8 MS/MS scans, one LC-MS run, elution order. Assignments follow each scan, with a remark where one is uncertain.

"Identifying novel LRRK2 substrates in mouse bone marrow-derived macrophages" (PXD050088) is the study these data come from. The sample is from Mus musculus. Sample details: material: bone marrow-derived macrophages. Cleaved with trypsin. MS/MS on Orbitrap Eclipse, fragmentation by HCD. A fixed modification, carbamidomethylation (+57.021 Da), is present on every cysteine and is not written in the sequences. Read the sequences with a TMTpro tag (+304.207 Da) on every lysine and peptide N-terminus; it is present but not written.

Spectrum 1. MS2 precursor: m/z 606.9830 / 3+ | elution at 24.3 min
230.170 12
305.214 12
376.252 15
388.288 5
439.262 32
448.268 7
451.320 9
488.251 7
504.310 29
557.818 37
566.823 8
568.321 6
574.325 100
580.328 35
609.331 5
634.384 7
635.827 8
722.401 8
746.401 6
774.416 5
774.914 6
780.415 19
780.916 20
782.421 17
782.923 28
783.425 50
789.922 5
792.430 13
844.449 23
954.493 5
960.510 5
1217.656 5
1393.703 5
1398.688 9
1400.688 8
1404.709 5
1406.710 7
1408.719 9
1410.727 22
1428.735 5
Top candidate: AQPQDSRGGS(+79.97)K
ID confidence: moderate
Other contenders: AQPQDS(+79.97)RGGSK [very low]
From protein: Splicing factor 3B subunit 2 (Sf3b2, Q3UJB0)
Annotated peaks (top candidate): 305.21 whole tag, 376.25 b1, 439.26 y6-H3PO4 2+, 451.32 y1, 488.25 y6 2+, 504.31 b2, 574.33 parent-H3PO4 3+, 609.33 y9-H3PO4 2+, 634.38 y4-H3PO4, 635.83 b10-H3PO4 2+, 844.45 b5, 1217.66 y9-H3PO4

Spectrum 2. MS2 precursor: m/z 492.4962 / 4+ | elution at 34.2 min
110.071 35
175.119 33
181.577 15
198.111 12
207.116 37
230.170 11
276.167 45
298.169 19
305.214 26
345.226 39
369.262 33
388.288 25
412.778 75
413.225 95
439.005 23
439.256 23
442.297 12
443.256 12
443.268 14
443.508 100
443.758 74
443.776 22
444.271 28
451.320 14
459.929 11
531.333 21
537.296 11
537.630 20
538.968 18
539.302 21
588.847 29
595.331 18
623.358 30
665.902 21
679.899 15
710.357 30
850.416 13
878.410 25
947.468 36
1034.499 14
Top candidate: KSPS(+79.97)ADS(+79.97)IHTR
ID confidence: high
Other contenders: KS(+79.97)PSADS(+79.97)IHTR [very low]
Explained intensity: 44% | From protein: Phosphatidylinositide phosphatase SAC2 (Inpp5f, Q8CDA1) | Stretches of unproven order: P3-I8
Annotated peaks (top candidate): 110.07 H immonium, 175.12 y1, 198.11 y3-H2O 2+, 207.12 y3 2+, 276.17 y2, 298.17 y5-H3PO4 2+, 305.21 whole tag, 369.26 b1 2+, 412.78 b2 2+, 413.23 y3, 531.33 b5-H3PO4 2+, 588.85 b6-H3PO4 2+, 595.33 y5-H3PO4, 710.36 y6-H3PO4

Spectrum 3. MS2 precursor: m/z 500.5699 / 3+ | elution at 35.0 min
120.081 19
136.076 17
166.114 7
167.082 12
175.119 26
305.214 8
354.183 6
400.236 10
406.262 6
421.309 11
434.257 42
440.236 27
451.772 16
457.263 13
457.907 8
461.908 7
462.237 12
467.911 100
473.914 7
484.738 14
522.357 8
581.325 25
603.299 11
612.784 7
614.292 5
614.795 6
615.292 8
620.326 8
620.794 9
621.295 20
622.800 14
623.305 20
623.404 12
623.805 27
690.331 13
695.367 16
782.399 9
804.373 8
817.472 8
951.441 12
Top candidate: EFNSYGS(+79.97)RR
ID confidence: very high
Explained intensity: 51% | From protein: Cytoplasmic aconitate hydratase (Aco1, P28271) | Stretches of unproven order: Y5-S7
Annotated peaks: 120.08 F immonium, 136.08 Y immonium, 166.11 y2 2+, 175.12 y1, 305.21 whole tag, 354.18 y6-H3PO4 2+, 406.26 a1, 434.26 b1, 457.26 y4-H3PO4, 467.91 parent-H3PO4 3+, 484.74 y8-H3PO4 2+, 581.33 b2, 620.33 y5-H3PO4, 695.37 b3, 782.40 b4

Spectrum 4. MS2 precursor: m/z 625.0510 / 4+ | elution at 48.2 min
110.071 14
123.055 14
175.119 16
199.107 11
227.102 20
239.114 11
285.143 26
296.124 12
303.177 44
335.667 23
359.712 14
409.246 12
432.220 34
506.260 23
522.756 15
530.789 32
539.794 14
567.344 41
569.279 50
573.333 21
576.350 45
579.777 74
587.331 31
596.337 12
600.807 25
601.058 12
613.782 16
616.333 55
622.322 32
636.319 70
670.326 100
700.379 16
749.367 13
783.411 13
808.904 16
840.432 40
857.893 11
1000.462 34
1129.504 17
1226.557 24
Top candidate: S(+79.97)TRSVENLPECGITHEQR
ID confidence: low
Other contenders: STRS(+79.97)VENLPECGITHEQR [very low]; ST(+79.97)RSVENLPECGITHEQR [very low]
From protein: Phosphatidylinositol 4-kinase beta (Pi4kb, Q8BKC8)
Annotated peaks (top candidate): 110.07 H immonium, 175.12 y1, 199.11 internal PE-CO, 227.10 internal PE, 239.11 internal TH, 285.14 y4 2+, 303.18 y2, 335.67 y5 2+, 359.71 b4-H3PO4 2+, 409.25 b5-H3PO4 2+, 432.22 y3, 522.76 b6 2+, 530.79 b7-H3PO4 2+, 569.28 y4, 579.78 b7 2+, 587.33 b8-H3PO4 2+, 613.78 y10 2+, 636.32 b8 2+, 670.33 y5, 700.38 b10-H3PO4 2+, 749.37 b10 2+, 783.41 y6, 808.90 b12-H3PO4 2+, 840.43 y7, 857.89 b12 2+, 1000.46 y8, 1129.50 y9, 1226.56 y10

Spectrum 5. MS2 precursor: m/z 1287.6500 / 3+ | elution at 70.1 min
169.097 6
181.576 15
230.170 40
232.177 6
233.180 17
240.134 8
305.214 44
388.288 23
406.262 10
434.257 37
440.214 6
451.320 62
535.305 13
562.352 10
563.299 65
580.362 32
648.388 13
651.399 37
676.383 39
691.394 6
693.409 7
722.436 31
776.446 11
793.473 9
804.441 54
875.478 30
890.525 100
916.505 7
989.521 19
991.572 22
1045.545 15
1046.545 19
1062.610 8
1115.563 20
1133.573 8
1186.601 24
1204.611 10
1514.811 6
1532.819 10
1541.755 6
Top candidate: EELQANGSAPAADKEEPASGS(+79.97)AATPAAAEK
ID confidence: low
Other contenders: EELQANGSAPAADKEEPAS(+79.97)GSAATPAAAEK [low]
From protein: Myristoylated alanine-rich C-kinase substrate (Marcks, P26645)
Annotated peaks (top candidate): 169.10 internal AP, 240.13 internal APA, 305.21 whole tag, 406.26 a1, 434.26 b1, 440.21 internal PAAAE, 451.32 y1, 535.31 a2, 562.35 y2-H2O, 563.30 b2, 580.36 y2, 648.39 a3, 651.40 y3, 676.38 b3, 691.39 internal KEE, 722.44 y4, 776.45 y5-NH3, 793.47 y5, 804.44 b4, 875.48 b5, 890.53 y6, 916.51 internal PAADKE, 989.52 b6, 991.57 y7, 1046.55 b7, 1062.61 y8, 1115.56 b8-H2O, 1133.57 b8, 1186.60 b9-H2O, 1204.61 b9, 1514.81 y14-H3PO4

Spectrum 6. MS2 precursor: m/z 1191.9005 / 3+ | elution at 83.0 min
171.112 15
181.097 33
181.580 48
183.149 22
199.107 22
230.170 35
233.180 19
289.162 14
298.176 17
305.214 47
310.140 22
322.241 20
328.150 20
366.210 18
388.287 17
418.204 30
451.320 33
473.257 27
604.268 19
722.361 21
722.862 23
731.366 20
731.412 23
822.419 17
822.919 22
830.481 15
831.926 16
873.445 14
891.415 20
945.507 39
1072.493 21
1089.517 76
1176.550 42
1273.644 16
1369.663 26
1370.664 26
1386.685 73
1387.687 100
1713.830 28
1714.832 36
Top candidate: RSNS(+79.97)VDTGPSSSLSTPTEPLSPTSSLGEERN
ID confidence: low
Other contenders: RS(+79.97)NSVDTGPSSSLSTPTEPLSPTSSLGEERN [very low]
From protein: Glycogen [starch] synthase, muscle (Gys1, Q9Z1E4)
Annotated peaks (top candidate): 171.11 internal LG, 181.10 internal TP-H2O, 199.11 internal TP, 289.16 y2, 298.18 internal PLS, 305.21 whole tag, 310.14 internal PTE-H2O, 328.15 internal PTE, 366.21 b4-H3PO4 2+, 418.20 y3, 473.26 b6-H3PO4 2+, 604.27 y5, 731.37 b12-H3PO4 2+, 731.41 b4-H3PO4, 830.48 b5-H3PO4, 891.42 y8, 945.51 b6-H3PO4, 1072.49 y10-NH3, 1089.52 y10, 1176.55 y11, 1369.66 y13-NH3, 1370.66 y13-NH3 isotope, 1386.69 y13, 1387.69 y13 isotope, 1713.83 y16, 1714.83 y16 isotope

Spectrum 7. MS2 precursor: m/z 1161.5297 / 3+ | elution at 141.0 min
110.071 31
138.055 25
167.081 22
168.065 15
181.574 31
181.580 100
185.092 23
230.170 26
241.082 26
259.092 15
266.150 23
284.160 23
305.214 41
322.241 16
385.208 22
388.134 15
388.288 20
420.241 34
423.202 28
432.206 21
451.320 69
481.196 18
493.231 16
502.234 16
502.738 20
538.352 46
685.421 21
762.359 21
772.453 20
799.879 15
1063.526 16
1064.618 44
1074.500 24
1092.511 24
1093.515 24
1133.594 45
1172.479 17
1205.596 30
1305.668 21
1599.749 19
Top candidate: DSAS(+79.97)DTASAIVPSVTPSVDS(+79.97)DDESFSK
ID confidence: very low
Other contenders: DSAS(+79.97)DTASAIVPSVTPS(+79.97)VDSDDESFSK [very low]; DS(+79.97)ASDTASAIVPSVTPSVDS(+79.97)DDESFSK [very low]; DS(+79.97)ASDTASAIVPSVTPS(+79.97)VDSDDESFSK [very low]
Annotated peaks (top candidate): 266.15 internal VPS-H2O, 284.16 internal VPS, 305.21 whole tag, 385.21 internal PSVT, 420.24 b1, 451.32 y1, 538.35 y2, 685.42 y3, 762.36 b5-H3PO4, 772.45 y4, 799.88 y12-H3PO4 2+, 1092.51 b9-H3PO4, 1093.52 b9-H3PO4 isotope, 1172.48 b9-H2O, 1205.60 b10-H3PO4

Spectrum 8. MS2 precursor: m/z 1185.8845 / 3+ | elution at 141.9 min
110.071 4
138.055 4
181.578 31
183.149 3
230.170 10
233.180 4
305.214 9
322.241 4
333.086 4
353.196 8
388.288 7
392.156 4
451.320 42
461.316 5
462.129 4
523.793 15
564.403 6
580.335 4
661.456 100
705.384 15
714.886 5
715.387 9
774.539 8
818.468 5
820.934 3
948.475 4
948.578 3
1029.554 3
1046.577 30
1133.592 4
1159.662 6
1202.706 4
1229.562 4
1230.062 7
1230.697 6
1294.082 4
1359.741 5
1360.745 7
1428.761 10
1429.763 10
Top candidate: REDLLDLAES(+79.97)PNAS(+79.97)DTECGDEIPLK
ID confidence: low
Other contenders: REDLLDLAES(+79.97)PNASDT(+79.97)ECGDEIPLK [very low]
From protein: GRAM domain-containing protein 4 (Gramd4, Q8CB44)
Annotated peaks (top candidate): 305.21 whole tag, 333.09 internal CGD, 353.20 b3 2+, 451.32 y1, 461.32 b1, 462.13 internal ECGD, 523.79 b6 2+, 564.40 y2, 580.34 b7 2+, 661.46 y3, 705.38 b3, 714.89 b10-H3PO4 2+, 715.39 b10-H3PO4 2+ isotope, 774.54 y4, 818.47 b4, 1029.55 b6-NH3, 1046.58 b6, 1159.66 b7, 1202.71 a8, 1230.70 b8, 1359.74 b9, 1360.75 b9 isotope, 1428.76 b10-H3PO4, 1429.76 b10-H3PO4 isotope